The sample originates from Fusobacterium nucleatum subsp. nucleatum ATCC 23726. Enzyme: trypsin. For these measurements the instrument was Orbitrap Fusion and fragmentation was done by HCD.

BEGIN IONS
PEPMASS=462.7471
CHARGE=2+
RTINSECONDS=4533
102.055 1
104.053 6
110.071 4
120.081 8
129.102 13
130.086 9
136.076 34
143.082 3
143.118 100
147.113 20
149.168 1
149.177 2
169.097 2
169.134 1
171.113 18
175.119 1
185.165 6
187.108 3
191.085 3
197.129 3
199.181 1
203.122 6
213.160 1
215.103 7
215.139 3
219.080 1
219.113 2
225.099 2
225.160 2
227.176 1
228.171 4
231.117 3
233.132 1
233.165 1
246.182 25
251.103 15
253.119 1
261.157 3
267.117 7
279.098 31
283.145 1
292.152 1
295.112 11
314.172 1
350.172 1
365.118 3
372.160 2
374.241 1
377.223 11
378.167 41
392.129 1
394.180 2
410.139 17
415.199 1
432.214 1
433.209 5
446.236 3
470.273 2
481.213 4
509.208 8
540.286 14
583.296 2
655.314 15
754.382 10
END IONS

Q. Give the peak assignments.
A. {"imm. M": 104.053, "y1-H2O": 129.102, "y1-NH3": 130.086, "imm. Y": 136.076, "a2": 143.118, "y1": 147.113, "b2": 171.113, "int LV-CO": 185.165, "int VD-CO": 187.108, "int MV-CO": 203.122, "int LV": 213.160, "int VD": 215.103, "y2-H2O": 228.171, "int MV": 231.117, "y2": 246.182, "int DY-CO": 251.103, "int YM-CO": 267.117, "int DY": 279.098, "int YM": 295.112, "y3": 377.223, "int VDY": 378.167, "int YMV": 394.180, "int DYM": 410.139, "int VDYM": 509.208, "y4": 540.286, "y5": 655.314, "y6": 754.382}

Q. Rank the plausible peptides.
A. GLVDYMVK
Estimated probability: 99%

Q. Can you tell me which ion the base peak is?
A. Peak m/z 143.118 -> a2: the first 2 residues (GL), charge 1+, minus CO.

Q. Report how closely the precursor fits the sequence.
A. The theoretical m/z is 462.7466, which gives an error of +1.1 ppm.